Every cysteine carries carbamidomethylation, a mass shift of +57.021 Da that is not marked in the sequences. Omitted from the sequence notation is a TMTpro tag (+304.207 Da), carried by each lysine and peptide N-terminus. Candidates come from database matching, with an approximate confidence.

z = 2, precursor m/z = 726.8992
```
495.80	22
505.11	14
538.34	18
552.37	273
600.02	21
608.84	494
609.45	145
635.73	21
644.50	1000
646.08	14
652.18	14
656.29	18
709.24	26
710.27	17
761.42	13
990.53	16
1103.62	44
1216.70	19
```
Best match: DEVLDNLLAF
ID confidence: 0.90
Alternative assignments: none
Mods: only the fixed ones
Theoretical neutral mass: 1451.7833 Da
Mass error: +0.4 ppm
Backbone bonds with an ion: 4 of 9
Source protein: V-type proton ATPase subunit G 1 (ATP6V1G1, O75348)
Precursor neutral mass: 1451.784 Da
Specificity: one end was not made by the enzyme
Order not fixed by the main ion series: D1-L4, D5-N6, A9-F10
Identified fragments:
b4 761.42
b6 990.53
b7 1103.62
b8 1216.70

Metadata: Species sampled: Homo sapiens. Recorded for this sample: material: retina (macular punch inferior to fovea); mixed in multiplex: post-mortem interval 12 h and 18 h, 7 donors; fraction: high pH fraction 23% acetonitrile. Proteolytic enzyme: trypsin. Instrument = Orbitrap Eclipse; fragmentation = CID. The fragment scans are low resolution (about ±0.5 m/z).